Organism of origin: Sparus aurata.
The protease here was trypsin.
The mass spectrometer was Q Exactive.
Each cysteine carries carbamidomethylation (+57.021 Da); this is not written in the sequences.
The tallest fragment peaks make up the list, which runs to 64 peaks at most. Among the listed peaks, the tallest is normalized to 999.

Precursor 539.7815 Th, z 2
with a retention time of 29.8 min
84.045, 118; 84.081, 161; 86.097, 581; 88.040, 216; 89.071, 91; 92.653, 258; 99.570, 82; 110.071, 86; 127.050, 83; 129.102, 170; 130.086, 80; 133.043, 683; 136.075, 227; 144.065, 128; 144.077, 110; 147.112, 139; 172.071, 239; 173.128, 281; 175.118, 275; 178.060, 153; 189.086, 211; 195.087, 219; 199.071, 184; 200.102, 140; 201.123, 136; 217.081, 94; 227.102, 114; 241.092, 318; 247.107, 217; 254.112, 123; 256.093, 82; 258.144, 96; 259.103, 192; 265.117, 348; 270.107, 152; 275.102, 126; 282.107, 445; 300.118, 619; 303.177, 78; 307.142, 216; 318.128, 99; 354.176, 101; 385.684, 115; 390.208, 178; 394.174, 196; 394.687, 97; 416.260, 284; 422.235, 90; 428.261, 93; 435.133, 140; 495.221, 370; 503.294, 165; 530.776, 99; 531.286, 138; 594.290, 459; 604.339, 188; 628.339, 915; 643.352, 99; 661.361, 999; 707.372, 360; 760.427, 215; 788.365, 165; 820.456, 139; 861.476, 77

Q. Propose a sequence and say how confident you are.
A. NGSLIVTSCK [99%]

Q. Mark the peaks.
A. 84.081 (K-NH3 immonium); 86.097 (L/I immonium); 129.102 (y(1)-H2O); 130.086 (y(1)-NH3); 133.043 (C(cam) immonium); 144.077 (a(2)); 147.112 (y(1)); 172.071 (b(2)); 241.092 (b(3)-H2O); 258.144 (int GSL); 259.103 (b(3)); 307.142 (y(2)); 354.176 (b(4)-H2O); 394.174 (y(3)); 495.221 (y(4)); 530.776 (p-H2O++); 594.290 (y(5)); 707.372 (y(6)); 820.456 (y(7))
Probable second peptide in the scan: EYCPDIQR (2+), giving 175.118 (y(1)); 303.177 (y(2)); 416.260 (y(3)); 531.286 (y(4)); 628.339 (y(5)); 788.365 (y(6))